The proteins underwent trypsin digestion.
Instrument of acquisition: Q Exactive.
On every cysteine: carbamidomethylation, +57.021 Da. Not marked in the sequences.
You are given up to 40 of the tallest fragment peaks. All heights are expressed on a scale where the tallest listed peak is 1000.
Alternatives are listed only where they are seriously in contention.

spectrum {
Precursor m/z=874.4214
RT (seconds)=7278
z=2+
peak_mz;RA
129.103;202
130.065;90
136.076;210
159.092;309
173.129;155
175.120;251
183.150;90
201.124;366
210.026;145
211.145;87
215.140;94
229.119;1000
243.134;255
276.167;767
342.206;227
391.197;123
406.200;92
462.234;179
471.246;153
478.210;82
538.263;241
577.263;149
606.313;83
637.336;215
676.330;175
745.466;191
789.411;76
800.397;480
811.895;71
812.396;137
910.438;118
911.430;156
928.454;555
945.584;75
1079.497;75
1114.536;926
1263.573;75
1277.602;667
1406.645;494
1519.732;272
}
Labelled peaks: 175.120 y1+ +R, 276.167 y2+ +T, 391.197 y3+ +D, 538.263 y4+ +F, 637.336 y5+ +V, 800.397 y6+ +Y, 928.454 y7+ +Q, 1114.536 y8+ +W, 1277.602 y9+ +Y, 1406.645 y10+ +E, 1519.732 y11+ +I, 229.119 b2+ +VE, 342.206 b3+ +I, 471.246 b4+ +E, 910.438 y7-H2O+, 911.430 y7-NH3+, 201.124 a2+, 215.140 internal EI-CO, 243.134 internal EI, 406.200 internal IEY, 478.210 internal YWQ, 136.076 immonium Y, 159.092 immonium W
Matches:
* VEIEYWQYVFDTR | 0.99
Chemical formula: C83H114N18O24 | Precursor mass error: +1.7 ppm | Explained intensity: 80% | Neutral mass: 1746.828 Da | Order not fixed by the main ion series: V1-E2